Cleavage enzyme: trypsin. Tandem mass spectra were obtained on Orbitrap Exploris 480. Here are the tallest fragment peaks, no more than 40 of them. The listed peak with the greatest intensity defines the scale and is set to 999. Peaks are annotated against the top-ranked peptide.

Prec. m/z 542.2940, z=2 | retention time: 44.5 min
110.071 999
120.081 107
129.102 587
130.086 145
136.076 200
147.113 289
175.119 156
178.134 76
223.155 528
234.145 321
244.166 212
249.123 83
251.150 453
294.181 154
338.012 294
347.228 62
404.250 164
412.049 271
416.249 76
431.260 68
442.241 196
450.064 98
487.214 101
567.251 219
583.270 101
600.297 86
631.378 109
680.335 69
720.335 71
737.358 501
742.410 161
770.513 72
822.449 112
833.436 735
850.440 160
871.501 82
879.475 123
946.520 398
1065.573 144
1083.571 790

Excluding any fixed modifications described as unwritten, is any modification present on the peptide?
No, there is none to report.

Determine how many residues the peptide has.
A total of 10 residues.

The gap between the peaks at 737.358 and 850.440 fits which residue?
The step is 113.082; leucine or isoleucine (L/I) has residue mass 113.084 and matches it.

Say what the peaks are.
147.113 → y_1
234.145 → y_2
347.228 → y_3
404.250 → y_4
631.378 → y_6
833.436 → y_8
946.520 → y_9
251.150 → b_2
567.251 → b_5
680.335 → b_6
737.358 → b_7
850.440 → b_8
129.102 → y_1-H2O
130.086 → y_1-NH3
720.335 → b_7-NH3
223.155 → a_2
822.449 → a_8
1083.571 → p
110.071 → immonium H

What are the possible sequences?
HLSDNLGISK
Chance of being right: 0.99